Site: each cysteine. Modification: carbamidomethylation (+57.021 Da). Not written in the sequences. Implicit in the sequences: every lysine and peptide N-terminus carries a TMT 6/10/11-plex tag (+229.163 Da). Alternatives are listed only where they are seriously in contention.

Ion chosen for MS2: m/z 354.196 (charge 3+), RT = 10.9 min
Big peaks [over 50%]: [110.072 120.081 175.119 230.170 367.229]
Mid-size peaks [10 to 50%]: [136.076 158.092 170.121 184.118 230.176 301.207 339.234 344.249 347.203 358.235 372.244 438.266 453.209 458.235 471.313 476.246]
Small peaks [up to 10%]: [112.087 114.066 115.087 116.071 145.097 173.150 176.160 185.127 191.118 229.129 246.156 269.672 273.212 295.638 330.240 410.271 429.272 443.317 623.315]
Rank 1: HAFETAR
How sure: 99%
Molecular formula: C44[13C]4H74N13[15N]O13
Cleavages seen: 6 of 6
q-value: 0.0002
Measured neutral mass: 1059.566 Da
Ions assigned: 175.119 [y_1] | 246.156 [y_2] | 347.203 [y_3] | 476.246 [y_4] | 623.315 [y_5] | 367.229 [b_1] | 184.118 [b_1^2] | 438.266 [b_2] | 158.092 [y_1-17] | 229.129 [y_2-17] | 458.235 [y_4-18] | 339.234 [a_1] | 410.271 [a_2] | 110.072 [imm(H)] | 112.087 [imm(R-17)] | 120.081 [imm(F)] | 230.170 [intact tag]

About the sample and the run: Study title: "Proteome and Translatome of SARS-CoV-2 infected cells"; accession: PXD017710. The sample was prepared from Homo sapiens. Sample details: run type: fraction series; material: cells; fraction: 3. Protein digestion was performed with trypsin. Spectra were recorded on Q Exactive HF using HCD fragmentation.